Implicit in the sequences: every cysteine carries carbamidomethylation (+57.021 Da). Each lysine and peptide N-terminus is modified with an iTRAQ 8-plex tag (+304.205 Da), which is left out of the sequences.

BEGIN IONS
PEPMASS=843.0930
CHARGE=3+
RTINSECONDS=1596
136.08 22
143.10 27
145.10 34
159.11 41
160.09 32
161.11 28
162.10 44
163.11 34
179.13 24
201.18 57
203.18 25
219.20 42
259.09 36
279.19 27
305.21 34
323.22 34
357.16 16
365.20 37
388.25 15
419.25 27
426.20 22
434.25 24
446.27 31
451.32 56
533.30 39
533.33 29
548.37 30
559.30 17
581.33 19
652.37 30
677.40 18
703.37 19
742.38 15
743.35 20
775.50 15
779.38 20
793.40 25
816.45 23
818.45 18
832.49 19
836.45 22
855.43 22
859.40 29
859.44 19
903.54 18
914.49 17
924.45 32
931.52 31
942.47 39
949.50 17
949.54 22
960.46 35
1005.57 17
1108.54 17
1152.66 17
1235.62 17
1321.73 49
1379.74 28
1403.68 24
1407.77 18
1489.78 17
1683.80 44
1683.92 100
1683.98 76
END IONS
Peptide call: NCYISPGPVQFTGPGSDAISR - strong, 90%
Modifications: only the fixed ones
Chemical formula: C103[13C]7H171N30[15N]O35S
Monoisotopic mass: 2526.2480 Da
Error: +3.6 ppm
Cleavages seen: 7 of 20
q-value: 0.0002
Stretches of unproven order: C2-I4, P6-V9, Q10-F11, G13-D17, A18-R21
Annotated peaks: 305.21: intact tag, 419.25: b1, 446.27: y4, 793.40: y16++, 855.43: b4, 859.44: y9, 924.45: b5-H2O, 942.47: b5, 960.46: y10, 1235.62: y12, 1403.68: b10-NH3

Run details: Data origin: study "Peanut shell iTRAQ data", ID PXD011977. The sample comes from Arachis hypogaea. Sample conditions: run type: fraction series; material: shell; extract: high-pH reversed-phase peptide fraction; itraq channels: mixed treatment conditions. Enzyme: trypsin. The experiment used TripleTOF 5600 as its mass spectrometer.